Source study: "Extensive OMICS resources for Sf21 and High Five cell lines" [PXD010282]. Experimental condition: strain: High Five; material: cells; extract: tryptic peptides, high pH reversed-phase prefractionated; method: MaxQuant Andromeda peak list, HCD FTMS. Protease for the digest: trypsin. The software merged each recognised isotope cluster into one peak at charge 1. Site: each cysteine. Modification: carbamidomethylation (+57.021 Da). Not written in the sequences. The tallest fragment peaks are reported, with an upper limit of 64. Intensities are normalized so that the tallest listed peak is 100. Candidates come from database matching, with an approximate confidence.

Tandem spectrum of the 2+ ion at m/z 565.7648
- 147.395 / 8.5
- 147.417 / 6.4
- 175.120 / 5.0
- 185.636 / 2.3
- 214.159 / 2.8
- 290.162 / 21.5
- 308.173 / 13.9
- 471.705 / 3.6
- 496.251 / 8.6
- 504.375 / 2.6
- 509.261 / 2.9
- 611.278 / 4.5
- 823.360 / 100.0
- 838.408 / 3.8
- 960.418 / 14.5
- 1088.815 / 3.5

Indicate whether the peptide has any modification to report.
Negative.

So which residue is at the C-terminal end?
R, arginine.

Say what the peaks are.
- 175.120: y1 +R
- 496.251: y4 +SFS
- 611.278: y5 +D
- 823.360: y7 +PD
- 960.418: y8 +H
- 308.173: b3 +GIH
- 471.705: y8-H2O++
- 290.162: b3-H2O

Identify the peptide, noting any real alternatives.
GIHPDDSFSR
Reliability: 99%
Next best: none close